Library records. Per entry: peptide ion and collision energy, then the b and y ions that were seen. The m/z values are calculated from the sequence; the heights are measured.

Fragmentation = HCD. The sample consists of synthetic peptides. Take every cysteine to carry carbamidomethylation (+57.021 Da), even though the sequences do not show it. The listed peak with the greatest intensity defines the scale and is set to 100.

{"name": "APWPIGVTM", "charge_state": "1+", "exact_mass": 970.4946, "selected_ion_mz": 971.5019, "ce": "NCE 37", "peaks": [
  {"moz": 150.058, "ab": 14, "label": "y1"},
  {"moz": 169.097, "ab": 100, "label": "b2"},
  {"moz": 251.106, "ab": 92, "label": "y2"},
  {"moz": 355.176, "ab": 65, "label": "b3"},
  {"moz": 452.229, "ab": 49, "label": "b4"},
  {"moz": 617.333, "ab": 47, "label": "y6"},
  {"moz": 622.335, "ab": 8, "label": "b6"},
  {"moz": 803.412, "ab": 8, "label": "y7"}
]}

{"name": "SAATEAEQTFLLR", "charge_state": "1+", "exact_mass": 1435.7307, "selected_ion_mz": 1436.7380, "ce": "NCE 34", "peaks": [
  {"moz": 175.119, "ab": 100, "label": "y1"},
  {"moz": 230.114, "ab": 11, "label": "b3"},
  {"moz": 288.203, "ab": 12, "label": "y2"},
  {"moz": 331.161, "ab": 12, "label": "b4"},
  {"moz": 401.287, "ab": 12, "label": "y3"},
  {"moz": 460.204, "ab": 15, "label": "b5"},
  {"moz": 531.241, "ab": 22, "label": "b6"},
  {"moz": 548.355, "ab": 18, "label": "y4"},
  {"moz": 649.403, "ab": 18, "label": "y5"},
  {"moz": 660.284, "ab": 24, "label": "b7"},
  {"moz": 777.462, "ab": 72, "label": "y6"},
  {"moz": 788.342, "ab": 14, "label": "b8"},
  {"moz": 889.390, "ab": 17, "label": "b9"},
  {"moz": 977.541, "ab": 71, "label": "y8"},
  {"moz": 1036.458, "ab": 5, "label": "b10"},
  {"moz": 1106.584, "ab": 6, "label": "y9"},
  {"moz": 1149.542, "ab": 9, "label": "b11"},
  {"moz": 1207.632, "ab": 6, "label": "y10"},
  {"moz": 1278.669, "ab": 9, "label": "y11"}
]}

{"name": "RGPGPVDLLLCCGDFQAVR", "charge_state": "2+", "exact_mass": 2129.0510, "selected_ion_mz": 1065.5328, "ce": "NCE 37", "peaks": [
  {"moz": 175.119, "ab": 61, "label": "y1"},
  {"moz": 613.276, "ab": 27, "label": "y10^2"},
  {"moz": 620.352, "ab": 93, "label": "y5"},
  {"moz": 679.352, "ab": 100, "label": "b7"},
  {"moz": 726.360, "ab": 10, "label": "y12^2"},
  {"moz": 905.520, "ab": 22, "label": "b9"},
  {"moz": 1018.604, "ab": 24, "label": "b10"},
  {"moz": 1112.461, "ab": 15, "label": "y9"},
  {"moz": 1178.635, "ab": 10, "label": "b11"},
  {"moz": 1225.545, "ab": 13, "label": "y10"},
  {"moz": 1338.629, "ab": 16, "label": "y11"},
  {"moz": 1338.666, "ab": 16, "label": "b12"},
  {"moz": 1451.713, "ab": 50, "label": "y12"},
  {"moz": 1510.714, "ab": 40, "label": "b14"},
  {"moz": 1916.936, "ab": 12, "label": "y17"},
  {"moz": 1973.957, "ab": 12, "label": "y18"}
]}

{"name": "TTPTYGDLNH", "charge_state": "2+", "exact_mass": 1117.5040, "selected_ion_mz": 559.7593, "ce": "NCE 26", "peaks": [
  {"moz": 156.077, "ab": 3, "label": "y1"},
  {"moz": 203.103, "ab": 11, "label": "b2"},
  {"moz": 270.120, "ab": 1, "label": "y2"},
  {"moz": 383.204, "ab": 2, "label": "y3"},
  {"moz": 401.203, "ab": 1, "label": "b4"},
  {"moz": 410.185, "ab": 1, "label": "y7^2"},
  {"moz": 458.712, "ab": 100, "label": "y8^2"},
  {"moz": 498.231, "ab": 1, "label": "y4"},
  {"moz": 509.235, "ab": 2, "label": "y9^2"},
  {"moz": 555.252, "ab": 5, "label": "y5"},
  {"moz": 718.315, "ab": 11, "label": "y6"},
  {"moz": 819.363, "ab": 7, "label": "y7"},
  {"moz": 916.416, "ab": 26, "label": "y8"}
]}

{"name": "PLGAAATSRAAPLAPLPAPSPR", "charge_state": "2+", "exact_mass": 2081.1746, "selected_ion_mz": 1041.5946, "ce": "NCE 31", "peaks": [
  {"moz": 175.119, "ab": 23, "label": "y1"},
  {"moz": 268.166, "ab": 16, "label": "b3"},
  {"moz": 272.172, "ab": 22, "label": "y2"},
  {"moz": 339.203, "ab": 25, "label": "b4"},
  {"moz": 410.240, "ab": 17, "label": "b5"},
  {"moz": 456.257, "ab": 21, "label": "y4"},
  {"moz": 481.277, "ab": 20, "label": "b6"},
  {"moz": 582.325, "ab": 11, "label": "b7"},
  {"moz": 624.346, "ab": 37, "label": "y6"},
  {"moz": 707.420, "ab": 13, "label": "y14^2"},
  {"moz": 729.925, "ab": 18, "label": "b16^2"},
  {"moz": 750.936, "ab": 14, "label": "y15^2"},
  {"moz": 825.458, "ab": 35, "label": "b9"},
  {"moz": 834.483, "ab": 50, "label": "y8"},
  {"moz": 836.978, "ab": 17, "label": "y17^2"},
  {"moz": 872.497, "ab": 18, "label": "y18^2"},
  {"moz": 896.495, "ab": 14, "label": "b10"},
  {"moz": 905.520, "ab": 26, "label": "y9"},
  {"moz": 936.526, "ab": 16, "label": "y20^2"},
  {"moz": 967.532, "ab": 49, "label": "b11"},
  {"moz": 993.068, "ab": 18, "label": "y21^2"},
  {"moz": 1115.657, "ab": 100, "label": "y11"},
  {"moz": 1177.669, "ab": 20, "label": "b13"},
  {"moz": 1186.694, "ab": 57, "label": "y12"},
  {"moz": 1248.706, "ab": 50, "label": "b14"},
  {"moz": 1257.731, "ab": 47, "label": "y13"},
  {"moz": 1458.843, "ab": 76, "label": "b16"}
]}

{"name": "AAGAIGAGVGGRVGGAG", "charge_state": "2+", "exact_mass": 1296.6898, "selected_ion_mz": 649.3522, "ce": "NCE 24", "peaks": [
  {"moz": 143.081, "ab": 4, "label": "b2"},
  {"moz": 147.076, "ab": 5, "label": "y2"},
  {"moz": 200.103, "ab": 9, "label": "b3"},
  {"moz": 271.140, "ab": 49, "label": "b4"},
  {"moz": 384.224, "ab": 28, "label": "b5"},
  {"moz": 441.246, "ab": 11, "label": "b6"},
  {"moz": 512.283, "ab": 17, "label": "b7"},
  {"moz": 514.286, "ab": 11, "label": "y13^2"},
  {"moz": 569.304, "ab": 6, "label": "b8"},
  {"moz": 573.310, "ab": 12, "label": "y7"},
  {"moz": 576.318, "ab": 6, "label": "b15^2"},
  {"moz": 578.315, "ab": 6, "label": "y15^2"},
  {"moz": 611.836, "ab": 27, "label": "b16^2"},
  {"moz": 630.332, "ab": 52, "label": "y8"},
  {"moz": 668.373, "ab": 16, "label": "b9"},
  {"moz": 725.394, "ab": 5, "label": "b10"},
  {"moz": 729.400, "ab": 17, "label": "y9"},
  {"moz": 786.422, "ab": 52, "label": "y10"},
  {"moz": 857.459, "ab": 21, "label": "y11"},
  {"moz": 914.480, "ab": 100, "label": "y12"},
  {"moz": 1027.564, "ab": 22, "label": "y13"},
  {"moz": 1037.585, "ab": 8, "label": "b13"}
]}

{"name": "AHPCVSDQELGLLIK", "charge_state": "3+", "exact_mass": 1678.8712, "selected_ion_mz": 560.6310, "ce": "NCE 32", "peaks": [
  {"moz": 147.113, "ab": 31, "label": "y1"},
  {"moz": 209.103, "ab": 41, "label": "b2"},
  {"moz": 260.197, "ab": 29, "label": "y2"},
  {"moz": 283.131, "ab": 4, "label": "b5^2"},
  {"moz": 326.647, "ab": 10, "label": "b6^2"},
  {"moz": 373.281, "ab": 22, "label": "y3"},
  {"moz": 384.161, "ab": 13, "label": "b7^2"},
  {"moz": 466.187, "ab": 36, "label": "b4"},
  {"moz": 486.365, "ab": 5, "label": "y4"},
  {"moz": 543.386, "ab": 100, "label": "y5"},
  {"moz": 565.255, "ab": 45, "label": "b5"},
  {"moz": 597.764, "ab": 4, "label": "b11^2"},
  {"moz": 652.287, "ab": 26, "label": "b6"},
  {"moz": 656.471, "ab": 80, "label": "y6"},
  {"moz": 767.314, "ab": 33, "label": "b7"},
  {"moz": 785.513, "ab": 49, "label": "y7"},
  {"moz": 895.373, "ab": 31, "label": "b8"},
  {"moz": 913.572, "ab": 5, "label": "y8"},
  {"moz": 1024.415, "ab": 36, "label": "b9"},
  {"moz": 1194.521, "ab": 5, "label": "b11"}
]}

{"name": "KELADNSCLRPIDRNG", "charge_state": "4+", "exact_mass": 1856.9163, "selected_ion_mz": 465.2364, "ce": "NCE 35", "peaks": [
  {"moz": 258.145, "ab": 8, "label": "b2"},
  {"moz": 336.177, "ab": 6, "label": "y6^2"},
  {"moz": 346.183, "ab": 18, "label": "y3"},
  {"moz": 371.229, "ab": 20, "label": "b3"},
  {"moz": 379.688, "ab": 4, "label": "b7^2"},
  {"moz": 414.228, "ab": 22, "label": "y7^2"},
  {"moz": 442.266, "ab": 20, "label": "b4"},
  {"moz": 461.210, "ab": 10, "label": "y4"},
  {"moz": 470.770, "ab": 100, "label": "y8^2"},
  {"moz": 550.785, "ab": 59, "label": "y9^2"},
  {"moz": 557.293, "ab": 20, "label": "b5"},
  {"moz": 574.294, "ab": 9, "label": "y5"},
  {"moz": 594.296, "ab": 42, "label": "b10^2"},
  {"moz": 594.301, "ab": 42, "label": "y10^2"},
  {"moz": 642.822, "ab": 12, "label": "b11^2"},
  {"moz": 651.323, "ab": 12, "label": "y11^2"},
  {"moz": 671.336, "ab": 32, "label": "b6"},
  {"moz": 671.347, "ab": 32, "label": "y6"},
  {"moz": 758.368, "ab": 7, "label": "b7"}
]}

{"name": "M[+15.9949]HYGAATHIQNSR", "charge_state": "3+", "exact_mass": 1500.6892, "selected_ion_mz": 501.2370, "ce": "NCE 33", "peaks": [
  {"moz": 175.119, "ab": 11, "label": "y1"},
  {"moz": 285.102, "ab": 35, "label": "b2"},
  {"moz": 376.194, "ab": 10, "label": "y3"},
  {"moz": 377.701, "ab": 29, "label": "y6^2"},
  {"moz": 428.225, "ab": 17, "label": "y7^2"},
  {"moz": 443.187, "ab": 18, "label": "b8^2"},
  {"moz": 448.165, "ab": 14, "label": "b3"},
  {"moz": 463.744, "ab": 26, "label": "y8^2"},
  {"moz": 504.252, "ab": 84, "label": "y4"},
  {"moz": 527.773, "ab": 53, "label": "y10^2"},
  {"moz": 609.305, "ab": 100, "label": "y11^2"},
  {"moz": 617.337, "ab": 81, "label": "y5"},
  {"moz": 677.834, "ab": 16, "label": "y12^2"},
  {"moz": 748.308, "ab": 16, "label": "b7"},
  {"moz": 754.395, "ab": 35, "label": "y6"},
  {"moz": 855.443, "ab": 24, "label": "y7"}
]}

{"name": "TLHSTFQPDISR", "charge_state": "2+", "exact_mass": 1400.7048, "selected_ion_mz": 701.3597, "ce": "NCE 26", "peaks": [
  {"moz": 175.119, "ab": 1, "label": "y1"},
  {"moz": 215.139, "ab": 1, "label": "b2"},
  {"moz": 262.151, "ab": 3, "label": "y2"},
  {"moz": 352.198, "ab": 23, "label": "b3"},
  {"moz": 375.235, "ab": 5, "label": "y3"},
  {"moz": 439.230, "ab": 7, "label": "b4"},
  {"moz": 540.278, "ab": 3, "label": "b5"},
  {"moz": 587.315, "ab": 16, "label": "y5"},
  {"moz": 594.294, "ab": 100, "label": "y10^2"},
  {"moz": 650.836, "ab": 4, "label": "y11^2"},
  {"moz": 687.346, "ab": 4, "label": "b6"},
  {"moz": 715.373, "ab": 7, "label": "y6"},
  {"moz": 815.405, "ab": 8, "label": "b7"},
  {"moz": 862.442, "ab": 12, "label": "y7"},
  {"moz": 963.489, "ab": 15, "label": "y8"},
  {"moz": 1027.484, "ab": 3, "label": "b9"},
  {"moz": 1050.521, "ab": 38, "label": "y9"},
  {"moz": 1140.568, "ab": 1, "label": "b10"},
  {"moz": 1187.580, "ab": 5, "label": "y10"}
]}

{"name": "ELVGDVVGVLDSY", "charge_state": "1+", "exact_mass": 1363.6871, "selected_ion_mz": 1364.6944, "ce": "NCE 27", "peaks": [
  {"moz": 182.081, "ab": 1, "label": "y1"},
  {"moz": 243.134, "ab": 7, "label": "b2"},
  {"moz": 269.113, "ab": 5, "label": "y2"},
  {"moz": 342.202, "ab": 13, "label": "b3"},
  {"moz": 384.140, "ab": 7, "label": "y3"},
  {"moz": 399.224, "ab": 11, "label": "b4"},
  {"moz": 497.224, "ab": 12, "label": "y4"},
  {"moz": 514.251, "ab": 39, "label": "b5"},
  {"moz": 596.293, "ab": 5, "label": "y5"},
  {"moz": 613.319, "ab": 100, "label": "b6"},
  {"moz": 653.314, "ab": 20, "label": "y6"},
  {"moz": 712.388, "ab": 57, "label": "b7"},
  {"moz": 752.383, "ab": 37, "label": "y7"},
  {"moz": 769.409, "ab": 68, "label": "b8"},
  {"moz": 851.451, "ab": 6, "label": "y8"},
  {"moz": 868.477, "ab": 66, "label": "b9"},
  {"moz": 966.478, "ab": 1, "label": "y9"},
  {"moz": 981.562, "ab": 19, "label": "b10"},
  {"moz": 1023.499, "ab": 5, "label": "y10"},
  {"moz": 1096.589, "ab": 12, "label": "b11"},
  {"moz": 1122.568, "ab": 4, "label": "y11"},
  {"moz": 1183.620, "ab": 8, "label": "b12"},
  {"moz": 1235.652, "ab": 1, "label": "y12"}
]}